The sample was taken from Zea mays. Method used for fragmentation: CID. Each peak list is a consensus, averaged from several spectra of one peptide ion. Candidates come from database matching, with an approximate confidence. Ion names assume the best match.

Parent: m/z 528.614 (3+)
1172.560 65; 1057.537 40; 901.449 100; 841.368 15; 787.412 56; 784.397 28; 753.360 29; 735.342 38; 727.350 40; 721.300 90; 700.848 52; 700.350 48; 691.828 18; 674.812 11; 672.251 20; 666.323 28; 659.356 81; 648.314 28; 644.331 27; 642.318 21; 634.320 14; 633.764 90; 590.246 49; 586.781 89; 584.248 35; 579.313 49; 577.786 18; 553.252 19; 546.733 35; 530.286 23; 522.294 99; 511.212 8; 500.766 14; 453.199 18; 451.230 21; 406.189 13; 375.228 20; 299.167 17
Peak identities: 375.228 [y(3) +ISR]; 522.294 [y(4) +F]; 659.356 [y(5) +H]; 787.412 [y(6) +Q]; 901.449 [y(7) +N]; 451.230 [y(7)^2]; 500.766 [y(8)^2 +V]; 1057.537 [y(9) +G]; 1172.560 [y(10) +D]; 586.781 [y(10)^2]; 700.350 [y(12)^2 +NI]; 299.167 [b(3) +LAN]; 642.318 [y(5)-NH3]; 577.786 [y(10)-H2O^2]; 634.320 [y(11)-H2O^2]; 691.828 [y(12)-NH3^2]; 727.350 [y(13)-NH3^2]; 666.323 [b(7)-NH3]; 700.848 [y(12)^2+i]
Sequence: LANIDGVNQHFISR - 99%
Mods: none
Formula: C69H110N22O21
Bonds covered: 10 of 13
Stretches of unproven order: L1-A2, I12-R14